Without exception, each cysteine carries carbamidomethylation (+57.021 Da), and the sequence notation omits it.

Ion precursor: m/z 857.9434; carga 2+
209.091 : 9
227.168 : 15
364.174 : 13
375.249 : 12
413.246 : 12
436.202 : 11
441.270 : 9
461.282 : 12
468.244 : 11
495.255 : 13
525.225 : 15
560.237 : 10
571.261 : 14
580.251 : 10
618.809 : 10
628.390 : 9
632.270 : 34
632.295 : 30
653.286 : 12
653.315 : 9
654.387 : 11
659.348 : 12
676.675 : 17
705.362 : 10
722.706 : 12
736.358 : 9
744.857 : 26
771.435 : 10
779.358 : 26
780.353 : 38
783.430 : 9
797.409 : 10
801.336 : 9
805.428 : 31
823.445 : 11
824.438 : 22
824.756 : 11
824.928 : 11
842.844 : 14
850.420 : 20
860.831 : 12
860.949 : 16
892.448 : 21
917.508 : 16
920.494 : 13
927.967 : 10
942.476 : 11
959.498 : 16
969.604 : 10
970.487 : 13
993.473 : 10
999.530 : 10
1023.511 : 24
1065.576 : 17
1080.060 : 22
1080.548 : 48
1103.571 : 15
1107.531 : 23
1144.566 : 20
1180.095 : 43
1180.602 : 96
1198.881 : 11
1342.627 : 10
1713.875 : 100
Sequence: ILFSFNTIFPDADSK (secure, 99%)
Formula: C81H119N17O24
Explained intensity: 20%
Bond coverage: 7 of 14
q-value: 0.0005
Protein: Transcriptional regulator, AraC family (Fjoh_3739, A5FDG2)
Residues: 75-89
Protein's organism: Flavobacterium johnsoniae
Measured neutral mass: 1713.872 Da
Annotation:
632.295: y6
779.358: y7
892.448: y8
993.473: y9
1107.531: y10
744.857: y13^2
461.282: b4
823.445: b7
618.809: y11-18^2
736.358: y13-17^2
705.362: b6-17
805.428: b7-18
1065.576: b9-18
Apparently also in the isolation window: VIAELQEAADLMLAADDKNVTVNK, charge 3, m/z 857.78; its peaks: b6 654.387, b7 783.430, y8 917.508, y10 1103.571

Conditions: This sample is of Flavobacterium johnsoniae origin. The sample: medium: CYE medium. Protease used: trypsin. MS/MS acquired on timsTOF Pro.